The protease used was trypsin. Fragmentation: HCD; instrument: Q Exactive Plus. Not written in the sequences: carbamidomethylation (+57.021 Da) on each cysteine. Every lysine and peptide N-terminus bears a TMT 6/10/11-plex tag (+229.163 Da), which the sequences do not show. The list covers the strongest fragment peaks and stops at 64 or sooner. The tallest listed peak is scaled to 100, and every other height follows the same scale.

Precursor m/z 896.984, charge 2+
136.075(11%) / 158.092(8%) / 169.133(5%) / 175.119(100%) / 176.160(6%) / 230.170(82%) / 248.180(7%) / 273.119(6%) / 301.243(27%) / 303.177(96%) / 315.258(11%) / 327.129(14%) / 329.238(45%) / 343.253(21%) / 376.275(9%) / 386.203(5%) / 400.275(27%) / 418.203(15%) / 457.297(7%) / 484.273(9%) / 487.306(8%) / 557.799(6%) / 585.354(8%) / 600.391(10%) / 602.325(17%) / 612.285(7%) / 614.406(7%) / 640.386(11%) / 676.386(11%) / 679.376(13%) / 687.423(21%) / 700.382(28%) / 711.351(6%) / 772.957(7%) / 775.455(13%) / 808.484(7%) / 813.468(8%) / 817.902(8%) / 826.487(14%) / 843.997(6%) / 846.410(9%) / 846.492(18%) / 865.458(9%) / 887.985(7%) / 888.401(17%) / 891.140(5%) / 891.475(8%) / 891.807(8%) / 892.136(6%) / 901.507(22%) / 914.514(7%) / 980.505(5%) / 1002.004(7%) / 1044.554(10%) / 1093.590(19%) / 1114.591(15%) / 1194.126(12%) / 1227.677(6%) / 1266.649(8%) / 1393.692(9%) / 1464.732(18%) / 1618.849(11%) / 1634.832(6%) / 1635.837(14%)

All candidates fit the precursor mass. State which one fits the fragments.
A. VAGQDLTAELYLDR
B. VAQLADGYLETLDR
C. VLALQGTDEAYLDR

Option A. b and y ions with a match: 16 for A, 6 for B and 5 for C.

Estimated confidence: 0.99
Fragment ions: 136.075 Imm-Y, 158.092 y1-NH3, 175.119 y1, 230.170 cleaved tag, 273.119 y2-NH3, 301.243 a1, 329.238 b1, 386.203 y3-NH3, 400.275 b2, 457.297 b3, 585.354 b4, 679.376 y5, 700.382 b5, 813.468 b6, 887.985 p-H2O++, 914.514 b7, 980.505 y8, 1093.590 y9, 1114.591 b9, 1227.677 b10, 1393.692 y12, 1464.732 y13, 1618.849 b13